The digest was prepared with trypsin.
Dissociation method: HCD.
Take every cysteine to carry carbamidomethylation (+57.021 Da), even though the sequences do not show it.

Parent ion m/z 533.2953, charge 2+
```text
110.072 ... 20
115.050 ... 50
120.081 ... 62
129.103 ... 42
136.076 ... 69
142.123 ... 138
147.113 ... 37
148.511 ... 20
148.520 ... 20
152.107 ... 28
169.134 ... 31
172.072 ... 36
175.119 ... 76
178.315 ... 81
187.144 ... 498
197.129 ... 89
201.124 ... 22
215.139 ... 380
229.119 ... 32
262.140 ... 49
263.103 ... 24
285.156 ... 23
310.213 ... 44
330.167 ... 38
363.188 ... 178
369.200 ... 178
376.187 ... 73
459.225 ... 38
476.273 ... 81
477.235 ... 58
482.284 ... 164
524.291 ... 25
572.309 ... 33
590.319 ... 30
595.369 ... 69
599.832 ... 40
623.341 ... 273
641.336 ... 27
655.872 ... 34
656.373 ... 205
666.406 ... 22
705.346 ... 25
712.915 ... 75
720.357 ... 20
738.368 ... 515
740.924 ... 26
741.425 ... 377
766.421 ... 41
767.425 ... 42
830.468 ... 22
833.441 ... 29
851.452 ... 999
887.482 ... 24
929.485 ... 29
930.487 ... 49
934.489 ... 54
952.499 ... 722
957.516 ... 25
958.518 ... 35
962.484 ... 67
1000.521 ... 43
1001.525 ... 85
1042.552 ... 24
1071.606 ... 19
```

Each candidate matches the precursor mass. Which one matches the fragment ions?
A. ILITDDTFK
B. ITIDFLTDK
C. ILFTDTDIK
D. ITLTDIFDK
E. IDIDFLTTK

Selected: B, ITIDFLTDK. Matching the b and y ions to the spectrum gives 2 for A, 10 for B, 4 for C, 6 for D and 3 for E.

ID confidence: near certain, 99%
Peak assignments: 120.081 (F immonium), 129.103 (y_1-H2O+), 147.113 (y_1+), 187.144 (a_2+), 197.129 (b_2-H2O+), 201.124 (ID-CO internal), 215.139 (b_2+), 229.119 (ID internal), 262.140 (y_2+), 263.103 (DF internal), 310.213 (b_3-H2O+), 330.167 (TID internal), 363.188 (y_3+), 376.187 (IDF internal), 476.273 (y_4+), 477.235 (TIDF internal), 524.291 (precursor-H2O++), 572.309 (b_5-H2O+), 590.319 (b_5+), 623.341 (y_5+), 720.357 (y_6-H2O+), 738.368 (y_6+), 833.441 (y_7-H2O+), 851.452 (y_7+), 934.489 (y_8-H2O+), 952.499 (y_8+)